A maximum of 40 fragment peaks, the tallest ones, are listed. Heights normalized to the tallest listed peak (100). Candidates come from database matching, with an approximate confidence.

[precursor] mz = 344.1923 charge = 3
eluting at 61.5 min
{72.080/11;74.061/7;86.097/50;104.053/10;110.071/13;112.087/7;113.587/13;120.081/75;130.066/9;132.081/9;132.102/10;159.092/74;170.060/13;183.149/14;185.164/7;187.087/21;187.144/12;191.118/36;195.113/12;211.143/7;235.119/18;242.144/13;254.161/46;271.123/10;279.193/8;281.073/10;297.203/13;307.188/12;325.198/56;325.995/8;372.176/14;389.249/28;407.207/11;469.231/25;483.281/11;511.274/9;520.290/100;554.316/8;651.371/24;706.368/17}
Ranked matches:
1) RPAWMRTL: almost certain, 99%
Modified residues: none; Monoisotopic mass: 1029.5542 Da; Error: +0.8 ppm; Cleavages seen: 5 of 7; Protein match: Cytoplasmic dynein 1 heavy chain 1 (DYNC1H1, Q14204); Protein positions: 4373-4380; Neutral mass: 1029.555 Da
Peak identities: imm T at 74.061, imm L/I at 86.097, imm M at 104.053, imm R-NH3 at 112.087, y1 at 132.102, imm W at 159.092, b2 at 254.161, a3 at 297.203, b3-H2O at 307.188, b3 at 325.198, y3 at 389.249, a4 at 483.281, b4 at 511.274, y4 at 520.290, y5 at 706.368

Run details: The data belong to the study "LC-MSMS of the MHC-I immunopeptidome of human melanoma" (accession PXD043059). Sample: Homo sapiens. The sample: extract: MHC class I immunoprecipitated peptides. Note that the peptides were measured with no protease digestion. The peptides were measured on orbitrap.